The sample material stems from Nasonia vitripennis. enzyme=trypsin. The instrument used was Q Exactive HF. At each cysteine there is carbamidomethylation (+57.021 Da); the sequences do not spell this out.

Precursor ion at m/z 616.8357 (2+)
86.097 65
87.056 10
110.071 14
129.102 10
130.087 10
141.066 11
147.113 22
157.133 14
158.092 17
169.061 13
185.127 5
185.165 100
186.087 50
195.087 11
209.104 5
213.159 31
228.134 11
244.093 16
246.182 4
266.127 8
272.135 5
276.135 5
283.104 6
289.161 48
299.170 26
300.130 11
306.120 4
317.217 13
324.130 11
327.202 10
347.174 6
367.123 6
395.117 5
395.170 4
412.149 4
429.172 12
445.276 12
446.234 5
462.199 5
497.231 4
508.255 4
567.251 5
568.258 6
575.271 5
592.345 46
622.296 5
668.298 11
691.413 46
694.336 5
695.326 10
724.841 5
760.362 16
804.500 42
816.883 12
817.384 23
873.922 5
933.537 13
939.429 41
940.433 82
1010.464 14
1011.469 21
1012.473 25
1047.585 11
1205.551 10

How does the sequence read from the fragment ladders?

The precursor ion (m/z 616.8357, charge 2+) has a neutral mass of 1231.657 Da.

For the y series, read from the C-terminus and start from water plus a proton (19.018):
y1 147.113: +128.095 = K
y2 246.182: +99.069 = V
y3 317.217: +71.035 = A
y4 445.276: +128.059 = Q
y5 592.345: +147.069 = F
y6 691.413: +99.068 = V
y7 804.500: +113.087 = L/I
y8 933.537: +129.037 = E
y9 1047.585: +114.048 = N
From the last y ion to the intact peptide (MH+): 185.08 = a gap, perhaps A + N, or G + Q

Series: b; read from: N-terminus; start: a proton (1.007):
b2 186.087: +185.080 = a gap, perhaps A + N, or G + Q
b3 300.130: +114.043 = N
b4 429.172: +129.042 = E

Partial sequence: [185.080]NELVFQAVK. Any L could be I.

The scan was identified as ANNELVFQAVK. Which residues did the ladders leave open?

Gap 185.080 -> AN (185.080)
Whole peptide: calculated 1231.656 Da, measured 1231.657.

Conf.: 99%
Fragment ions: imm(L/I) = 86.097 | b2 = 186.087 | y5 = 592.345 | y6 = 691.413 | y7 = 804.500 | int. QAV = 299.170 | y1 = 147.113 | a2 = 158.092 | y8 = 933.537 | b2-17 = 169.061 | y3 = 317.217 | y4 = 445.276 | b4 = 429.172 | b3 = 300.130 | y9 = 1047.585 | y1-17 = 130.087 | y1-18 = 129.102 | imm(N) = 87.056 | int. FQA = 347.174 | b3-17 = 283.104 | a3 = 272.135 | y2 = 246.182 | b4-17 = 412.149
Probably co-isolated: VLNAIEGHAPFQYDNR/3 at m/z 615.31, with b2 = 213.159 | y2 = 289.161 | b3 = 327.202 | y4 = 567.251 | y7 = 939.429 | y8 = 1010.464